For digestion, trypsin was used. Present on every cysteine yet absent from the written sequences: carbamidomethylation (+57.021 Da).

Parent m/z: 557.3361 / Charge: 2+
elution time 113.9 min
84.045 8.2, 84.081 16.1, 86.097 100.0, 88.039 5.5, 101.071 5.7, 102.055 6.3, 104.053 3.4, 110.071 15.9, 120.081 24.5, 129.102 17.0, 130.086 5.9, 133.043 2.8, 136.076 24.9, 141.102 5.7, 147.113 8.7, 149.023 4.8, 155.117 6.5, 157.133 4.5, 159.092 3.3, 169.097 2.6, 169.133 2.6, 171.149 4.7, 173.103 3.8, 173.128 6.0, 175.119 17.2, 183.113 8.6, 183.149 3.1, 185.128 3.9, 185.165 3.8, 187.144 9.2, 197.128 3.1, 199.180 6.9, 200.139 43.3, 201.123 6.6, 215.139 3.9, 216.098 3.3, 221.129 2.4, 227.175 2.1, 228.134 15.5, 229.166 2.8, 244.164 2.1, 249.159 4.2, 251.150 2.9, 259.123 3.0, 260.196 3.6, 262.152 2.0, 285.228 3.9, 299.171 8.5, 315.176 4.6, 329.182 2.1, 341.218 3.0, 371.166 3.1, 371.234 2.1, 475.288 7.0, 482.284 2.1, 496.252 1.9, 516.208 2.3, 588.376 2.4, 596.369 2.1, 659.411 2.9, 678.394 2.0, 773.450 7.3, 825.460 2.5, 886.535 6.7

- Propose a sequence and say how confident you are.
  NIINALSQLK, 99%

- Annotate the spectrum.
    84.05 Q-NH3 immonium
  84.08 K-NH3 immonium
  86.10 L/I immonium
  101.07 Q immonium
  129.10 y(1)-H2O+
  130.09 y(1)-NH3+
  147.11 y(1)+
  157.13 int. AL-CO
  173.13 int. LS-CO
  183.11 int. LS-H2O
  185.13 int. AL
  199.18 int. II-CO
  200.14 a(2)+
  201.12 int. LS
  216.10 int. SQ
  227.18 int. II
  228.13 b(2)+
  260.20 y(2)+
  299.17 int. INA
  329.18 int. LSQ
  341.22 b(3)+
  371.23 y(3)-NH3+
  475.29 y(4)+
  588.38 y(5)+
  659.41 y(6)+
  773.45 y(7)+
  886.54 y(8)+